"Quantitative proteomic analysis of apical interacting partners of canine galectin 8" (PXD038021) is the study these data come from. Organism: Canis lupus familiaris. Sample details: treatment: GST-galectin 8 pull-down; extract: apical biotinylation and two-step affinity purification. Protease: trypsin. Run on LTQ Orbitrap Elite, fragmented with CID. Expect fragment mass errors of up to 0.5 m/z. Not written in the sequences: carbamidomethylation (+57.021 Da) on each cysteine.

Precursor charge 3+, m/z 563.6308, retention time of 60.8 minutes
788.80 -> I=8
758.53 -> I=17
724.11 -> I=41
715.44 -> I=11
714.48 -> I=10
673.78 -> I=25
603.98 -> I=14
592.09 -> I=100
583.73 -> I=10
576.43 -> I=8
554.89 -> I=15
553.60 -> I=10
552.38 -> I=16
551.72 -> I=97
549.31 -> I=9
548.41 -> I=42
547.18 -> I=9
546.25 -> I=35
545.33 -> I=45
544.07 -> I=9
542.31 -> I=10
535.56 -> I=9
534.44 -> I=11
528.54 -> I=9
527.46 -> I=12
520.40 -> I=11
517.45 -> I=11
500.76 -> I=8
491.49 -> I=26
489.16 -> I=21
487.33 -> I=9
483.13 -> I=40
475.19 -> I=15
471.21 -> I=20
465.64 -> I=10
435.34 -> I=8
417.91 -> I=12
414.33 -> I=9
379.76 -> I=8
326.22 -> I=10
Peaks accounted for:
* 487.33 = y5
* 417.91 = y8++ +HPL
* 491.49 = y9++ +F
* 548.41 = y10++ +N
* 592.09 = y11++ +S
* 724.11 = y13++ +TY
* 483.13 = y13+++
* 545.33 = b9++
* 326.22 = b3-H2O
* 489.16 = b4-H2O
Potential peptides:
1) ELTYSNFHPLVVGGR 0.99
PTMs: none; Calculated monoisotopic mass: 1687.8682 Da; Explained intensity: 43%; Cleavages seen: 7 of 14; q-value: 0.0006; Order taken from the database: E1-L2, T3-Y4, H8-P9, V11-R15